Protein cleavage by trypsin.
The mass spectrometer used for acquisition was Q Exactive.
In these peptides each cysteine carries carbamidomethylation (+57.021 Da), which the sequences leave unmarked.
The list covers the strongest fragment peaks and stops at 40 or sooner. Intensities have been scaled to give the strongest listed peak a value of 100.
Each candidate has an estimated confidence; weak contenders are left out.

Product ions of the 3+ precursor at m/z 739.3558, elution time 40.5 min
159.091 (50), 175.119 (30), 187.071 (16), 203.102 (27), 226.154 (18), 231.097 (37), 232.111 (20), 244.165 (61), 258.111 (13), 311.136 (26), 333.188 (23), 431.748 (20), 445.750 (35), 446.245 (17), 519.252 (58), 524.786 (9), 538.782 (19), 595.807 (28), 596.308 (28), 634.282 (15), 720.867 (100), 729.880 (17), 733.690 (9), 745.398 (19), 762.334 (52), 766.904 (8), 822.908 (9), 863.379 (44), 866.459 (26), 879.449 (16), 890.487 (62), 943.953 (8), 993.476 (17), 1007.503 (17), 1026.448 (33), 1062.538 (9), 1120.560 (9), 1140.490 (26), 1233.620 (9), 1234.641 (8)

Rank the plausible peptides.
TEVIRGPHWNYTGADGETGR
Probability: 99%

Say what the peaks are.
y1 +R 175.119; y3 +TG 333.188; y5 +GE 519.252; y6 +D 634.282; y8 +GA 762.334; y9 +T 863.379; y10 +Y 1026.448; y11 +N 1140.490; y17^2 943.953; y18^2 +V 993.476; b2 +TE 231.097; b8 890.487; b8^2 445.750; b9^2 +W 538.782; b10^2 +N 595.807; a2 203.102; precursor-NH3^3 733.690; internal-AD 187.071; imm(W) 159.091; b10^2 iso1 596.308

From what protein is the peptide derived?
RING-type E3 ubiquitin transferase (DPMN_004161, A0A9D4MPV5), residues 203 to 222.

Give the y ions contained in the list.
y1, y3, y5, y6, y8, y9, y10, y11, y17 and y18.

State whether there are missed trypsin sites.
The missed-cleavage count is 1, with no cut after R5.